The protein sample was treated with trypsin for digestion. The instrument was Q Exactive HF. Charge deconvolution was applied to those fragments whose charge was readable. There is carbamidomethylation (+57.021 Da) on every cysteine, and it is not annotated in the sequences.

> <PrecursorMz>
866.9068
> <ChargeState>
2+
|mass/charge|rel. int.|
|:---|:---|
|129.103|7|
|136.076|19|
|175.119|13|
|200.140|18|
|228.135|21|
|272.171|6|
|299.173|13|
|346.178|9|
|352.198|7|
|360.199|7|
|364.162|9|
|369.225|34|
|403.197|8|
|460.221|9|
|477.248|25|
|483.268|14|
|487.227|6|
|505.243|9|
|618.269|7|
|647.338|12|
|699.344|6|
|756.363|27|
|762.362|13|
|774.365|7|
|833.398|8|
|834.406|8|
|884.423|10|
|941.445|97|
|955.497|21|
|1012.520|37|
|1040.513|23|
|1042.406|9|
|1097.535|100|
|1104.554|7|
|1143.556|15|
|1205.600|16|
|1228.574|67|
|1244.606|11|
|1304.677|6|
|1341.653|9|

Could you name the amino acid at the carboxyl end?
R, arginine.

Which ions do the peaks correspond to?
136.076 (imm(Y)) | 175.119 (y1) | 228.135 (GGL internal) | 272.171 (y2) | 352.198 (y3-NH3) | 369.225 (y3) | 477.248 (a6) | 483.268 (y4) | 487.227 (b6-H2O) | 505.243 (b6) | 618.269 (b7-H2O) | 699.344 (y6) | 756.363 (y7) | 774.365 (b9-H2O) | 884.423 (y8) | 941.445 (y9) | 1040.513 (y10) | 1097.535 (y11) | 1228.574 (y12) | 1341.653 (y13)

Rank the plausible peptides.
GGYGGLMGVGQGSENPPR
How sure: 0.99

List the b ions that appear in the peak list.
b6.

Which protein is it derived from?
Probable cytosol aminopeptidase (pepA, A0ABY3Z7W7), residues 239 to 256.

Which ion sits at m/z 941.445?
The ion at m/z 941.445 is y9, corresponding to the last 9 residues (GQGSENPPR), charge 1+.

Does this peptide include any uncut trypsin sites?
No, none.